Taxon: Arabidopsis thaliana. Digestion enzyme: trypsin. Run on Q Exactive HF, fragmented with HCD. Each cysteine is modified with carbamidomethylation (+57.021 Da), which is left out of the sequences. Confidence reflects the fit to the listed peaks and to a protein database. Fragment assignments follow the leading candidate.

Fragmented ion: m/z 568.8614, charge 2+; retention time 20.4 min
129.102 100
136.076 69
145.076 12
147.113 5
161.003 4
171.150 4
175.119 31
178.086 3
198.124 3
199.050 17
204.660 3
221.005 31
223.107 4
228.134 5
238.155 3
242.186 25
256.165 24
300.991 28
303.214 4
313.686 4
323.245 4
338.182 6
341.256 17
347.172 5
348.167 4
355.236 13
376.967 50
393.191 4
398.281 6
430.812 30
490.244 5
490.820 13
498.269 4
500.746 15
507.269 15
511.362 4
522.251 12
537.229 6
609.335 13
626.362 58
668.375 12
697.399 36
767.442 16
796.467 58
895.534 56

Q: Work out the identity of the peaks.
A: y1-18 (129.102); y1 (147.113); b2 (242.186); y2 (303.214); y5^2 (313.686); b3-18 (323.245); b3 (341.256); b5 (511.362); y5-17 (609.335); y5 (626.362); y6 (697.399); y7 (796.467); y8 (895.534)

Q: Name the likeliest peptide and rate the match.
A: IKVVAPPERK - 99%

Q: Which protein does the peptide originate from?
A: Actin-7 (ACT7, P53492), residues 329 to 338 (not unique: other genes encoding it, 29).